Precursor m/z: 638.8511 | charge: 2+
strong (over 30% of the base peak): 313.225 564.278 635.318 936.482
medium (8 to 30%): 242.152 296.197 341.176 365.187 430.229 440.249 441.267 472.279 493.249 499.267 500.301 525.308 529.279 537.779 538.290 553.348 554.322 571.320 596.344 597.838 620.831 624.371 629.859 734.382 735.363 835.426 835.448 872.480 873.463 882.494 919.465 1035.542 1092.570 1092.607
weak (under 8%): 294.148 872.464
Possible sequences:
1. ALGVTTVAAQAM[Oxidation]K (prob. 99%)
Modified residues: oxidation on M12
Precursor mass error: +1.5 ppm
Bonds covered: 10 of 12
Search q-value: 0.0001
Taxon: Bos taurus
Fragment ions:
mz,ion
242.15,b_3
294.15,y_2
365.19,y_3
493.25,y_4
525.31,b_6-H2O
537.78,y_11-H2O^2
564.28,y_5
571.32,y_6-CH4SO
624.37,b_7-H2O
635.32,y_6
734.38,y_7
835.43,y_8
872.48,y_9-CH4SO
919.47,y_9-NH3
936.48,y_9
1035.54,y_10
1092.57,y_11

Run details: The sample was prepared from Bos taurus. The study examines the gut microbiome of a herd of rewilded cattle foraging on forest plants, grasses and seaweeds, using metagenomics, metaproteomics and plant DNA sequencing. Faecal samples from one collection period were analysed by metaproteomics to see which forages are digested and how microbial functions look. Sample details: material: feces; setting: rewilded free-ranging herd, forest and coastal foraging; extract: microbial cell protein, in-gel tryptic digest. The digesting enzyme was trypsin. MS instrument: timsTOF Pro.